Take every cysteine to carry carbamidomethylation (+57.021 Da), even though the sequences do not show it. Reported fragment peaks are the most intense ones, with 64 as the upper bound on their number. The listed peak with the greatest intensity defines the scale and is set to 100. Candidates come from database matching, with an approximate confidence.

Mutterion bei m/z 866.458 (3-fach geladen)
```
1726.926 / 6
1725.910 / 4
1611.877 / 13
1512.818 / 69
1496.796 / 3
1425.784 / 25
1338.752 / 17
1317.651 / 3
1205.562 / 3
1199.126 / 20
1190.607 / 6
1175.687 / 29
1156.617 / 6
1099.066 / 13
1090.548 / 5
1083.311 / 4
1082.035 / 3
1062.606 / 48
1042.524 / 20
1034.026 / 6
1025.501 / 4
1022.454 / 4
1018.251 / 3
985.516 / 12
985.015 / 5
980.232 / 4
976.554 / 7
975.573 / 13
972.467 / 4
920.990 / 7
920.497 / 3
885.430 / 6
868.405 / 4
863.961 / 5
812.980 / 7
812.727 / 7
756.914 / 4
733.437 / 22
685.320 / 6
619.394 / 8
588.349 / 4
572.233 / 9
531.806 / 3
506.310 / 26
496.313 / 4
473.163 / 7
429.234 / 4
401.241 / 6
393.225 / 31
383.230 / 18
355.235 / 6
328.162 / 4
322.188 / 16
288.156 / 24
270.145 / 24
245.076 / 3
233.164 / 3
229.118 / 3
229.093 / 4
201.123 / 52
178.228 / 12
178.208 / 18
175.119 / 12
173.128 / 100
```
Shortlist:
#1 TVSLLDENNVSSYLSK[+114.0429]NILAFR (0.99)
Mods: a diglycine remnant of ubiquitin on K16 | Backbone bonds with an ion: 19 of 21 | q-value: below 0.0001 | From protein: DNA-dependent protein kinase catalytic subunit (PRKDC, P78527) | Protein positions: 3303-3324 | Organism: Homo sapiens | Residues whose order the peaks leave open: T1-V2
Fragment ions: y1 (175.119), y2 (322.188), y3 (393.225), y4 (506.310), y5 (619.394), y6 (733.437), y7 (975.573), y8 (1062.606), y8++ (531.806), y9 (1175.687), y9++ (588.349), y10 (1338.752), y11 (1425.784), y12 (1512.818), y12++ (756.914), y13 (1611.877), y15++ (920.497), y16++ (985.015), y17++ (1042.524), y18++ (1099.066), y20++ (1199.126), b2 (201.123), b3 (288.156), b4 (401.241), y18-NH3++ (1090.548), y20-NH3++ (1190.607), b3-H2O (270.145), b4-H2O (383.230), b5-H2O (496.313), a2 (173.128), internal-NN (229.093), internal-LD (229.118), internal-DE (245.076), internal-NNV (328.162), internal-SLLD (429.234), internal-DENN (473.163)

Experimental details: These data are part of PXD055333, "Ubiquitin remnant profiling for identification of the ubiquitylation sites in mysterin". Taxon: Homo sapiens. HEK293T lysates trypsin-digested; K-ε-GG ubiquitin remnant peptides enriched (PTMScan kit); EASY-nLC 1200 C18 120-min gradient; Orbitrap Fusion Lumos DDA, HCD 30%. Conditions of this sample: strain: HEK293T; material: cells; genotype: mysterin RING finger mutant (H4014N) overexpression; extract: K-ε-GG ubiquitin remnant peptide enrichment. The peptides result from digestion with trypsin. Fragmentation by HCD; spectra measured on Orbitrap Fusion Lumos.